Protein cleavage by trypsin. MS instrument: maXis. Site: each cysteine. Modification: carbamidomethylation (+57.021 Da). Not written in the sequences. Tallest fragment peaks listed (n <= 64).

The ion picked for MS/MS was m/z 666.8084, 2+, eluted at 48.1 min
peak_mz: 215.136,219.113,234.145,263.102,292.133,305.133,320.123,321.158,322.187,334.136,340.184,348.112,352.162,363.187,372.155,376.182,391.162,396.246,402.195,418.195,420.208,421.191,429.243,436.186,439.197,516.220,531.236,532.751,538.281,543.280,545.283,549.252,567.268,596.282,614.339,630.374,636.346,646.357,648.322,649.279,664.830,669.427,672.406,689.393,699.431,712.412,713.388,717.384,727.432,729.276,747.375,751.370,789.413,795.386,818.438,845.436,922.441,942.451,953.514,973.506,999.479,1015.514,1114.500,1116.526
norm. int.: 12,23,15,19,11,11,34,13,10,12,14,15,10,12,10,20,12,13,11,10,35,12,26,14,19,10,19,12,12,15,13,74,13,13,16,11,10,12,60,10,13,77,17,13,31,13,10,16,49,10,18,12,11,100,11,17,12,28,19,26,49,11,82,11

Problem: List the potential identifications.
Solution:
1) AFDGFFVEGESK (confidence 0.99)

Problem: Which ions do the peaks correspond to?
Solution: y2 234.145 | y3 363.187 | y4 420.208 | y5 549.252 | y6 648.322 | y7 795.386 | y8 942.451 | y9 999.479 | y10 1114.500 | b2 219.113 | b3 334.136 | b4 391.162 | y4-H2O 402.195 | y5-H2O 531.236 | internal FDG 320.123 | internal GFF 352.162

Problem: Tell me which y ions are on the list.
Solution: y2, y3, y4, y5, y6, y7, y8, y9 and y10.